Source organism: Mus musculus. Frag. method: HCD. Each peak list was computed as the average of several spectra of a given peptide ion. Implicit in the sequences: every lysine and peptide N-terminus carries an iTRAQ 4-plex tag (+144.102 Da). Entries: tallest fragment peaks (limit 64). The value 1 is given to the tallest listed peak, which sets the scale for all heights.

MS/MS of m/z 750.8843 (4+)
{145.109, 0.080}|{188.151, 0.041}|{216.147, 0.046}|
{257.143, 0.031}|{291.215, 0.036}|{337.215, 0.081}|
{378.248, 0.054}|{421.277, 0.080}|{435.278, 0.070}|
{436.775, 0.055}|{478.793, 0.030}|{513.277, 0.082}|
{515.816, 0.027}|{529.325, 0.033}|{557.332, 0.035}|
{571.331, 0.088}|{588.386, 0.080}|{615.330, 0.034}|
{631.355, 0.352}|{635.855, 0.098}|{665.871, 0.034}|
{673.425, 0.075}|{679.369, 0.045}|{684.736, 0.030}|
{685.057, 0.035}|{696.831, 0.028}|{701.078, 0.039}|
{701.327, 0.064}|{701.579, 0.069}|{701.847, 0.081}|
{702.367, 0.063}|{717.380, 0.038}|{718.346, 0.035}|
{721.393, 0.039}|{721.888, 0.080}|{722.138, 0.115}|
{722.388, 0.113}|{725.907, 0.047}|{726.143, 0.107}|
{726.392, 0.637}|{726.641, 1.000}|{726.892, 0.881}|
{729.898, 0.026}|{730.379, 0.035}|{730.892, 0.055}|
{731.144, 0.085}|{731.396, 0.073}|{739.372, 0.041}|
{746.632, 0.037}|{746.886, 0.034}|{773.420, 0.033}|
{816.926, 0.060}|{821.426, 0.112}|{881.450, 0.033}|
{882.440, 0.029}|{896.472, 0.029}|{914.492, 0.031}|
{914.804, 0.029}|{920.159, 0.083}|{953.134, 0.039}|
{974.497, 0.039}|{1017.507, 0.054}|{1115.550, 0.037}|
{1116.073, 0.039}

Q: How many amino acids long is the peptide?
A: 23 amino acid residues.

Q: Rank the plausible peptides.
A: AQGKPVSGQESSQS[Phospho]PYERQPLSK
Reliability: very high, 98%

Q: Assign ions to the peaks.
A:
726.641 → p-H3PO4++++ M+1
726.892 → p-H3PO4++++ M+2
726.392 → p-H3PO4++++
631.355 → y9++
821.426 → b14-H3PO4++
635.855 → b10++
571.331 → b9++
337.215 → b4++
588.386 → y4+
145.109 → tag ion
673.425 → b4+
435.278 → b6++
816.926 → y13-H3PO4++
436.775 → y6++
378.248 → y2+
1017.507 → y17-H3PO4++
216.147 → b1+
679.369 → b11++
188.151 → a1+
746.632 → p-NH3++++
291.215 → y1+
665.871 → y10-H3PO4++
746.886 → p-NH3++++ M+1
881.450 → y14-H3PO4++
478.793 → b7++
729.898 → y11-H3PO4++

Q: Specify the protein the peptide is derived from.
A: Protein transport protein Sec31A (Sec31a, Q3UPL0), residues 788 to 810.

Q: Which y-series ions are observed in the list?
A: y1, y2, y4, y6 and y9.